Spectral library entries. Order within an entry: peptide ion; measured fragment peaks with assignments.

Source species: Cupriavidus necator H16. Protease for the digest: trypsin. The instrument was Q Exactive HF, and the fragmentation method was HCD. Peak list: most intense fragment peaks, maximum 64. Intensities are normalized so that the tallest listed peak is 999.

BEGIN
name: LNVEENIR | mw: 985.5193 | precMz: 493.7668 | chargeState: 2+
peak	mass	Intensity	label
1	70.066	70
2	72.081	147	V immonium
3	74.061	48
4	84.045	22	E-H2O immonium
5	84.081	25
6	86.097	999	L/I immonium
7	87.056	18	N immonium
8	88.040	40
9	101.071	13
10	102.055	29	E immonium
11	104.053	12
12	110.072	51
13	120.081	44
14	129.102	28
15	130.086	15
16	131.118	23
17	136.076	23
18	141.102	24
19	147.113	19
20	159.092	13
21	169.097	16
22	175.119	84	y1
23	183.113	138
24	183.149	25
25	186.124	62	NV-CO internal
26	187.108	11
27	199.181	11
28	200.140	79	a2
29	201.124	22	VE-CO internal
30	211.108	128	b2-NH3
31	211.144	18
32	214.119	27	NV internal
33	224.103	12
34	226.119	11
35	228.134	495	b2
36	229.119	29	VE internal
37	242.150	13
38	271.177	10	y2-NH3
39	282.181	121
40	288.203	29	y2
41	310.176	18	b3-NH3
42	327.202	35	b3
43	385.220	14	y3-NH3
44	402.246	85	y3
45	411.223	40
46	420.199	13
47	439.218	14	b4-NH3
48	485.254	13	precursor-NH3²⁺
49	513.277	17	y4-H2O
50	514.264	11	y4-NH3
51	515.261	11
52	530.293	11
53	531.289	299	y4
54	559.283	20
55	561.289	13
56	642.321	43	y5-H2O
57	660.331	438	y5
58	672.370	19
59	745.384	21
60	759.400	352	y6
61	769.387	16
62	856.415	43	y7-NH3
63	873.442	122	y7
64	884.413	11
END
Confidence: 99%

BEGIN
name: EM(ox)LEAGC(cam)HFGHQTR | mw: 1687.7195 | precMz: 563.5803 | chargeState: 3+
peak	mass	Intensity	label
1	133.086	49
2	152.153	32
3	167.082	328
4	175.119	155	y1
5	195.077	428
6	196.061	333
7	209.348	46
8	209.357	191
9	209.371	530
10	209.381	46
11	211.255	55
12	213.087	192	b2-CH4SO
13	215.139	45	LE-CO internal
14	219.541	32
15	219.587	38
16	243.134	161	LE internal
17	259.075	947	b2-H2O
18	269.219	32
19	276.167	68	y2
20	277.085	185	b2
21	280.166	133
22	286.417	38
23	344.163	80
24	355.117	43	GC(cam)H internal
25	372.158	175	b3-H2O
26	398.160	46
27	404.226	138	y3
28	411.800	41
29	413.610	35
30	428.189	35
31	437.204	45
32	441.720	210	y7²⁺
33	475.004	43
34	521.737	57	y8²⁺
35	541.284	138	y4
36	541.942	82
37	545.231	45
38	550.247	589	y9²⁺
39	557.268	55
40	573.223	64
41	581.670	64
42	585.765	999	y10²⁺
43	598.305	524	y5
44	599.689	44
45	641.280	362	y11-H2O²⁺
46	647.326	60
47	650.286	671	y11²⁺
48	688.816	43
49	689.321	76
50	706.829	909	y12²⁺
51	745.375	480	y6
52	882.431	139	y7
53	1099.492	46	y9
END
Confidence: 99%

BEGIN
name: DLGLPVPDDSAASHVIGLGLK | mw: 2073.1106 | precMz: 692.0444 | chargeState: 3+
peak	mass	Intensity	label
1	143.118	68
2	169.134	258
3	175.119	103
4	197.129	209
5	201.123	297	a2
6	207.113	827
7	214.155	124
8	229.118	326	b2
9	235.107	252
10	235.119	173
11	242.150	85
12	251.151	57
13	254.150	53
14	258.145	213	a3
15	276.134	89
16	284.124	62
17	286.140	743	b3
18	312.155	49	VPD internal
19	317.218	56	y3
20	328.113	56	PDD internal
21	355.197	50
22	363.166	343
23	371.229	112	a4
24	383.192	183
25	399.224	72	b4
26	405.213	52
27	454.266	75
28	482.260	85
29	487.324	71	y5
30	517.273	70
31	549.790	270
32	589.310	59
33	598.316	488
34	600.408	50	y6
35	608.325	75
36	634.357	56	y13²⁺
37	643.853	48
38	648.312	98
39	652.323	88
40	671.850	193
41	708.865	142
42	721.384	69
43	731.388	49	y15-H2O²⁺
44	740.393	999	y15²⁺
45	747.381	102
46	756.902	92
47	758.404	78
48	789.929	55	y16²⁺
49	800.419	374
50	838.455	136	y17²⁺
51	848.429	370
52	856.962	192
53	904.508	376
54	912.479	113
55	921.484	92
56	923.568	62	y9
57	961.513	289
58	993.461	58
59	994.602	70	y10
60	1098.573	144
61	1189.643	61
62	1195.625	693
63	1342.693	139
64	1479.781	185	y15
END
Confidence: 99%

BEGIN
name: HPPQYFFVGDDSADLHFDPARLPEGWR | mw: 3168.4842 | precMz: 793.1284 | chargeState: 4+
peak	mass	Intensity	label
1	226.119	80	PQ internal
2	235.119	293	b2
3	312.228	56
4	338.182	46
5	385.684	65	b6²⁺
6	400.162	44	HFD internal
7	418.219	82	y3
8	460.228	59	b4
9	494.253	136	y12³⁺
10	531.948	80	y13³⁺
11	541.299	999	y9²⁺
12	598.812	46	y10²⁺
13	599.315	48	y10²⁺ 13C
14	622.981	91	y16³⁺
15	623.293	176	b5
16	661.657	53
17	672.347	200	y11²⁺
18	718.671	96	y19³⁺
19	740.876	266	y12²⁺
20	752.028	58
21	752.358	97	b6-H2O
22	754.861	43
23	758.864	344	y26⁴⁺
24	759.114	466	y26⁴⁺ 13C
25	759.365	453	y26⁴⁺ 13C2
26	770.362	292	b6
27	780.372	67	PPQYFF internal
28	783.929	46
29	788.627	110	precursor-H2O⁴⁺
30	788.875	198	precursor-NH3⁴⁺
31	789.127	205	precursor-NH3⁴⁺ 13C
32	797.419	215	y13²⁺
33	854.931	216	y14²⁺
34	866.200	53
35	866.452	57
36	879.438	49
37	890.449	132	y15²⁺
38	899.420	77	b7-H2O
39	917.430	391	b7
40	933.966	195	y16²⁺
41	976.428	120
42	979.467	74
43	991.482	223	y17²⁺
44	998.491	45	b8-H2O
45	1011.481	59	y26³⁺
46	1016.497	108	b8
47	1035.954	75	b18-H2O²⁺
48	1044.956	98	b18²⁺
49	1045.940	46
50	1048.993	114	y18²⁺
51	1068.499	57	y19-H2O²⁺
52	1068.997	82	y19-NH3²⁺
53	1073.412	108
54	1077.504	589	y19²⁺
55	1081.590	227	y9
56	1092.535	106
57	1116.596	47
58	1127.039	160	y20²⁺
59	1163.574	148
60	1200.573	86	y21²⁺
61	1274.611	47
62	1276.656	56
63	1439.610	55
64	1576.674	56	b14
END
Confidence: 99%

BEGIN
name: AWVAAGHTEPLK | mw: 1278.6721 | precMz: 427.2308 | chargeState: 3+
peak	mass	Intensity	label
1	89.060	102
2	99.056	386
3	100.076	49
4	101.071	36
5	102.068	65
6	110.072	135	H immonium
7	115.087	54	AA-CO internal
8	120.081	99
9	121.102	32
10	129.102	216	y1-H2O
11	130.065	74
12	130.086	161	y1-NH3
13	132.081	270
14	133.086	87
15	136.076	76
16	139.112	92
17	143.082	36	AA internal
18	143.118	203	VA-CO internal
19	147.113	317	y1
20	159.092	137	W immonium
21	170.060	88
22	171.113	236	VA internal
23	175.119	51
24	183.149	33	PL-CO internal
25	185.117	330
26	185.165	38
27	187.087	528
28	201.124	43
29	203.128	999
30	210.799	94
31	211.145	36	PL internal
32	213.103	43
33	230.129	456	a2
34	241.134	35
35	242.150	43	VAA internal
36	258.124	477	b2
37	258.159	80	WV-CO internal
38	262.140	50
39	286.154	35	WV internal
40	353.698	31	y6-H2O²⁺
41	357.249	177	y3
42	362.703	106	y6²⁺
43	391.214	126	y7²⁺
44	397.877	53
45	400.255	55
46	402.728	51
47	409.293	59
48	417.727	43	y8-H2O²⁺
49	453.246	56	y9-H2O²⁺
50	462.251	406	y9²⁺
51	468.283	42	y4-H2O
52	496.215	65
53	511.786	192	y10²⁺
54	547.321	34
55	549.243	32
56	567.253	70
57	587.340	95	y5
58	648.310	33
59	666.322	64
60	724.400	61	y6
61	781.420	125	y7
62	852.458	191	y8
63	876.458	39
64	923.494	133	y9
END
Confidence: 99%